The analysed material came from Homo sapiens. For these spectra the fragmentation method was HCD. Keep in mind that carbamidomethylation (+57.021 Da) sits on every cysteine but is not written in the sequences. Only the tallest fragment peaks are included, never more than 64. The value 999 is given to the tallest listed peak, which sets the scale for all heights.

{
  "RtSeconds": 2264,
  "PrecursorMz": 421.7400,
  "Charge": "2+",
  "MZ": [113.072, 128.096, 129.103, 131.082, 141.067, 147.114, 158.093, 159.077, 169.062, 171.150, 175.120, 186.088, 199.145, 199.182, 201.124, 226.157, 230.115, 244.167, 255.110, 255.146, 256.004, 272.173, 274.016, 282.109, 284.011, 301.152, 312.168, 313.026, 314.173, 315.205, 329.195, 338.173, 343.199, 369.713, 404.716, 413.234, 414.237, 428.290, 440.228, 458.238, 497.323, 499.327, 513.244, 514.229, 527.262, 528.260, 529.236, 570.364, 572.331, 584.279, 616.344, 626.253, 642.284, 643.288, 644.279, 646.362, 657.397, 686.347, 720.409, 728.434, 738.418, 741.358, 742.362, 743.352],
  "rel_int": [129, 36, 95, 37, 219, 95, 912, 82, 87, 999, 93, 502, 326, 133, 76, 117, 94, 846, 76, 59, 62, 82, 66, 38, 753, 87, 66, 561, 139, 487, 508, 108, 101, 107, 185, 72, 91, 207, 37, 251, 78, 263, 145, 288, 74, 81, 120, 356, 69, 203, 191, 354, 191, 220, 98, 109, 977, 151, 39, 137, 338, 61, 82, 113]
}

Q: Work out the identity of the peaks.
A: 129.103 -> y1-H2O | 131.082 -> AS-CO internal | 141.067 -> AS-H2O internal | 147.114 -> y1 | 158.093 -> a2 | 159.077 -> AS internal | 169.062 -> b2-NH3 | 186.088 -> b2 | 226.157 -> y2-H2O | 230.115 -> ASA internal | 244.167 -> y2 | 255.110 -> b3-H2O | 301.152 -> ASAA internal | 315.205 -> y3 | 343.199 -> SAAI internal | 428.290 -> y4 | 499.327 -> y5 | 570.364 -> y6 | 657.397 -> y7 | 728.434 -> y8

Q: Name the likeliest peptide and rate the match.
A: NASAAIAPK
Confidence: 90%

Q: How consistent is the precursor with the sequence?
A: Calculated m/z 421.7402 implies an error of -0.4 ppm.

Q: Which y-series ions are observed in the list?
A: y1, y2, y3, y4, y5, y6, y7 and y8.